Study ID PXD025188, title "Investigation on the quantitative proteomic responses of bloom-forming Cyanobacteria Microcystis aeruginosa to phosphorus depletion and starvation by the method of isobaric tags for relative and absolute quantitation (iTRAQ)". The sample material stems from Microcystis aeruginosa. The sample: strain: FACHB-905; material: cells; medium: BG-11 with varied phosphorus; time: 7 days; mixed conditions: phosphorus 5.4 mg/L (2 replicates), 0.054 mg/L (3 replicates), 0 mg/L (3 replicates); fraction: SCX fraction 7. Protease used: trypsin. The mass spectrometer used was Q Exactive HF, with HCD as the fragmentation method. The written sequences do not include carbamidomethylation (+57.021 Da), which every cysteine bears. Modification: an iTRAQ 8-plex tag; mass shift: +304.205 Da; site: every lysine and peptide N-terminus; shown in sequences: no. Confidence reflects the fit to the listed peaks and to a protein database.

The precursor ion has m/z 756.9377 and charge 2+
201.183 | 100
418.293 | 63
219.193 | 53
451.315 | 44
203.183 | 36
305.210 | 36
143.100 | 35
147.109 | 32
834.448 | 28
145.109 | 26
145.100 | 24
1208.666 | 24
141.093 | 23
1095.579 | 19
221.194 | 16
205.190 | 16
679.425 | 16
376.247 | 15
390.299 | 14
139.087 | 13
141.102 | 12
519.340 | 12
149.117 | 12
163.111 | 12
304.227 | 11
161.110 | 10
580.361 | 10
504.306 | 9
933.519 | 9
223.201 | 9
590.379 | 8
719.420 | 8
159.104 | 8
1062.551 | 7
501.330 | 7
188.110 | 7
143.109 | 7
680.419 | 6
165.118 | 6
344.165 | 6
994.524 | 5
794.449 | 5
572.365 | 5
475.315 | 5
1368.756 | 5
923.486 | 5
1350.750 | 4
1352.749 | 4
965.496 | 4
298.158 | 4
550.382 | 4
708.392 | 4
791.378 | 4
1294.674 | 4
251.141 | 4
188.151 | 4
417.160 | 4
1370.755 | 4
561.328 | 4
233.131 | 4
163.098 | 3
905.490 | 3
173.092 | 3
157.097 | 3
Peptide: ITAEDVEK, 0.99
Modifications: only the fixed ones
Formula: C52[13C]14H113N15[15N]2O22
Precursor mass error: -3.2 ppm
Explained intensity: 34%
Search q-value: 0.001
Taxon: Microcystis aeruginosa
Neutral mass: 1511.861 Da
Peak assignments:
y1 +K	451.315
y2 +E	580.361
y3 +V	679.425
y4 +D	794.449
y5 +E	923.486
y6 +A	994.524
y7 +T	1095.579
b1 +I	418.293
b2 +T	519.340
b3 +A	590.379
b4 +E	719.420
b5 +D	834.448
b6 +V	933.519
b7 +E	1062.551
y5-18	905.490
b2-18	501.330
b3-18	572.365
a1	390.299
internal TAED	417.160
whole tag	305.210